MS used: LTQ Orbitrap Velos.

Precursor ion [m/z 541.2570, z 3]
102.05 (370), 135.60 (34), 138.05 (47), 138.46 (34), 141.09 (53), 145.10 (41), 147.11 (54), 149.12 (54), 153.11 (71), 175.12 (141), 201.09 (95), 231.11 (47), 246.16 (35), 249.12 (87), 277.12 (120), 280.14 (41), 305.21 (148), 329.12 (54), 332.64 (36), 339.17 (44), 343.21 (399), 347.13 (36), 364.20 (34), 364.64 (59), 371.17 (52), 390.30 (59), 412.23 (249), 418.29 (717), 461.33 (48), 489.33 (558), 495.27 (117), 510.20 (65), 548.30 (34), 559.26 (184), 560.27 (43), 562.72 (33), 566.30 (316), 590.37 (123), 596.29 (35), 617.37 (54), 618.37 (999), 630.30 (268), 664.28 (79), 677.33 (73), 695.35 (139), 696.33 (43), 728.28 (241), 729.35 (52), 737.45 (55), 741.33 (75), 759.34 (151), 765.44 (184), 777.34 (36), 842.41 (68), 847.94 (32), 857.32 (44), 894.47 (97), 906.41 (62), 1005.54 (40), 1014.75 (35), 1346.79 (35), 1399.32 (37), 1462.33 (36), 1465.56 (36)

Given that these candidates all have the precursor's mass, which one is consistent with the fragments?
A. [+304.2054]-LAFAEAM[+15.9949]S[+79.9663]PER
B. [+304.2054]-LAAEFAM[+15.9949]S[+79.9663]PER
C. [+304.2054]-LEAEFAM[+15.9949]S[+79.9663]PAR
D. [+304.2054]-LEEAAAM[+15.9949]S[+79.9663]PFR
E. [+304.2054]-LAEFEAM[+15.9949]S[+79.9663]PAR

Pick E, [+304.2054]-LAEFEAM[+15.9949]S[+79.9663]PAR. A count of matched b and y ions gives 3 for A, 3 for B, 10 for C, 2 for D and 13 for E.

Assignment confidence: secure
Annotation: 175.12 -> y1, 246.16 -> y2, 343.21 -> y3, 510.20 -> y4, 329.12 -> y5++, 728.28 -> y6, 364.64 -> y6++, 857.32 -> y7, 418.29 -> b1, 489.33 -> b2, 618.37 -> b3, 765.44 -> b4, 894.47 -> b5, 412.23 -> y4-H3PO4, 559.26 -> y5-H3PO4, 280.14 -> y5-H3PO4++, 630.30 -> y6-H3PO4, 664.28 -> y6-CH4SO, 332.64 -> y6-CH4SO++, 759.34 -> y7-H3PO4, 906.41 -> y8-H3PO4, 390.30 -> a1, 461.33 -> a2, 590.37 -> a3, 737.45 -> a4, 201.09 -> AE internal, 249.12 -> EF-CO internal, 277.12 -> EF internal, 102.05 -> immonium E, 305.21 -> tag ion, 560.27 -> y5-H3PO4 13C